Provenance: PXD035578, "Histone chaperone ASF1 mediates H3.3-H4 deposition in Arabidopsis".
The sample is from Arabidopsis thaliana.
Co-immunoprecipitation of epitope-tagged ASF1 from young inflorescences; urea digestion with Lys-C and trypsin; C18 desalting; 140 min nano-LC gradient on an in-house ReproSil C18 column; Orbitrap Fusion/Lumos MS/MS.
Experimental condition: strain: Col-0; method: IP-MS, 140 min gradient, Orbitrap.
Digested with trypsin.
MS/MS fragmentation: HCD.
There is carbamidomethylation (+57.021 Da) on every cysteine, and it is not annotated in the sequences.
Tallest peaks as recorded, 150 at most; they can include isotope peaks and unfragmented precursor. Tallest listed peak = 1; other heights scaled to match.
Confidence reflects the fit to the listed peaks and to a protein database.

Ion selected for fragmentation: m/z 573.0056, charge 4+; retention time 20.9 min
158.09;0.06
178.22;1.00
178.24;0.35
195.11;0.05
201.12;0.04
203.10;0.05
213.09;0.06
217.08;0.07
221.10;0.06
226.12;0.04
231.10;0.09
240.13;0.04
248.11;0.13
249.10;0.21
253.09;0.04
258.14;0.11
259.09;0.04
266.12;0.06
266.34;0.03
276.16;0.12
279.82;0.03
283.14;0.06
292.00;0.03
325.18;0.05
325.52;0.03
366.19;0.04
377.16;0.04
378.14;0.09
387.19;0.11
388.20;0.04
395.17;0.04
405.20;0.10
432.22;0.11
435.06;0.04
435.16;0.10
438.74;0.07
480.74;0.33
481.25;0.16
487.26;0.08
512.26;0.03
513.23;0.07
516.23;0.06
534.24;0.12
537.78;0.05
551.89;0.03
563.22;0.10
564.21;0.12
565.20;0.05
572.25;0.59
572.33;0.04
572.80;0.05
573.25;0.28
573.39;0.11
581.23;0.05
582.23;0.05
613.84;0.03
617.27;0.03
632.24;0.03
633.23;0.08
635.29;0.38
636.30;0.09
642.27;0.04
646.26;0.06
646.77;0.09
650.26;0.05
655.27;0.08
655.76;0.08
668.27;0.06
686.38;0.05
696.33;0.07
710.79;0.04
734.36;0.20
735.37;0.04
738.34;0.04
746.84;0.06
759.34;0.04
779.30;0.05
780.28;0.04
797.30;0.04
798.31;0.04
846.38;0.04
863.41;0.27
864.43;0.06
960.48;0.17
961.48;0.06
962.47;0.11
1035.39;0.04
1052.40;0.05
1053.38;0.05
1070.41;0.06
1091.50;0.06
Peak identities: y(2) +EK 276.16, y(3) +E 405.20, y(3)++ 203.10, y(4) +E 534.24, y(5) +T 635.29, y(6) +V 734.36, y(7) +E 863.41, y(8) +V 962.47, y(9) +E 1091.50, y(12)++ +GDK 696.33, y(13)++ +T 746.84, b(2) +QH 266.12, b(3) +E 395.17, b(5) +GE 581.23, b(6) +S 668.27, b(7) +E 797.30, b(10) +TGD 1070.41, y(2)-H2O 258.14, y(3)-H2O 387.19, y(4)-H2O 516.23, y(5)-H2O 617.27, y(7)-NH3 846.38, y(13)-NH3++ 738.34, b(2)-H2O 248.11, b(2)-NH3 249.10, b(3)-H2O 377.16, b(3)-NH3 378.14, b(4)-NH3 435.16, b(5)-H2O 563.22, b(5)-NH3 564.21, b(6)-H2O 650.26, b(7)-H2O 779.30, b(7)-NH3 780.28, b(10)-H2O 1052.40, b(10)-NH3 1053.38, b(12)-H2O++ 655.27, b(12)-NH3++ 655.76, internal VT 201.12, internal ET-H2O 213.09, internal ES 217.08, internal ET 231.10, internal EE 259.09, y(5) 13C 636.30, y(6) 13C 735.37, b(7) 13C 798.31, y(7) 13C 864.43
Proposed peptide: QHEGESETGDKEVEVTEEEK
ID confidence: 99%
Runners-up: none
Modified residues: none; Formula: C92H145N25O43; Precursor mass error: +0.2 ppm; Backbone bonds with an ion: 15 of 19; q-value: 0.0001; Neutral mass: 2287.993 Da; Residues the ladder does not order: Q1-H2, G4-E5, G9-D10, E19-K20